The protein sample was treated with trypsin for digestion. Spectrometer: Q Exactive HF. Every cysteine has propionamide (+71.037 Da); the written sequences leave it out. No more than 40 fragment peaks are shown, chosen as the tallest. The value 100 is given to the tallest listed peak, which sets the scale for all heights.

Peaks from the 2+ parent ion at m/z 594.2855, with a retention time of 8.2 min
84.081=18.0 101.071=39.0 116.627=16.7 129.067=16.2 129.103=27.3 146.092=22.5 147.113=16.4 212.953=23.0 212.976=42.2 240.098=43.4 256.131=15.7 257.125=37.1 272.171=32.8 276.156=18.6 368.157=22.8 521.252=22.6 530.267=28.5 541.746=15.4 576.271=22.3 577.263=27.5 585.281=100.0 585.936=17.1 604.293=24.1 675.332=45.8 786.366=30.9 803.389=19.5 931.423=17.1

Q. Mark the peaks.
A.
mz,ion
84.08,imm. K-NH3
101.07,a1
129.10,y1-H2O
147.11,y1
240.10,b2-NH3
257.13,b2
276.16,y2
368.16,b3-NH3
521.25,y9-H2O++
585.28,parent-H2O++
604.29,y5
675.33,y6
786.37,y7-NH3
803.39,y7

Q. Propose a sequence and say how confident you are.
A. QQQQAAEQEK
Est. probability: 0.99

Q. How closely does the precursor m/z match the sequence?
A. The theoretical m/z is 594.2862, which gives an error of -1.2 ppm.

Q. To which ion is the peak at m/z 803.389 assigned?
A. m/z 803.389 is identified as y7, representing the last 7 residues (QAAEQEK), charge 1+.